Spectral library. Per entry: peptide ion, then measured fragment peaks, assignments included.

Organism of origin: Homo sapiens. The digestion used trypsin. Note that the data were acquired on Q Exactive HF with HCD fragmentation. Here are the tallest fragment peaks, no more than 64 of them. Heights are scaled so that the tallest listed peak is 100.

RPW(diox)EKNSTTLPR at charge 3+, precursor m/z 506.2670
486.305  100 y4
674.385  92 y6
129.103  72
254.162  67 b2
272.172  64 y2
255.145  60 y2-NH3
587.354  58 y5
788.429  40 y7
210.026  34
344.012  33
385.257  32 y3
175.120  27 y1
271.188  25
601.276  23 b4
729.372  23 b5
618.299  21
161.038  19
413.698  19 b6-NH3²⁺
157.109  18 y1-H2O
573.281  16 a4
195.114  16
253.178  15
727.357  15
599.258  14
208.109  13
112.088  13 immonium R-NH3
240.135  13
472.234  12 b3
470.216  12
412.692  12
616.284  12
413.201  11 b6-H2O²⁺
422.210  11 b6²⁺
771.407  11 y7-NH3
375.986  11
191.081  10
237.136  10 b2-NH3
638.359  10
212.140  10
194.129  10
146.027  10
178.054  9
602.288  9
295.024  9
160.043  9
140.082  9
489.033  9
115.087  9
192.015  8
158.092  8 y1-NH3
134.993  8
656.374  8 y6-H2O
404.690  8
571.262  7
916.518  7 y8
209.092  7
226.119  7
179.082  7
600.277  7
442.279  7
500.593  7 prec-NH3³⁺
150.989  7
494.257  6
184.976  6
ID confidence: probable, 90%

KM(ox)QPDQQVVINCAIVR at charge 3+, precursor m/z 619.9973
183.024  100
788.451  99 y7
675.365  95 y6
887.520  83 y8
210.026  78
129.103  51
167.021  50
199.182  43
175.120  37 y1
616.275  34 b5
251.014  32
872.398  32 b7
404.199  29 b3
561.323  28 y5
986.585  27 y9
752.385  27
134.994  24
436.703  20 b7²⁺
1045.283  15
744.346  12 b6
341.148  12 internal QPD
636.349  11
372.674  11 b6²⁺
469.207  11 internal QPDQ
458.314  10 y4
185.166  10
374.255  10
506.242  10
185.130  9 internal AI
971.468  9 b8
972.457  9
950.514  9
257.161  9 y2-NH3
855.376  9 b7-NH3
735.416  8
212.141  8 b2-CH4SO
823.423  7
568.275  7 internal PDQQV
228.138  7 internal QV
213.088  7 internal PD
136.076  7
491.265  7
227.176  7
658.344  7 y6-NH3
192.016  7
244.095  7 internal DQ
157.135  6 internal AI-CO
221.002  6
452.181  6
200.142  6 internal QV-CO
145.621  5
159.093  5
ID confidence: secure, 98%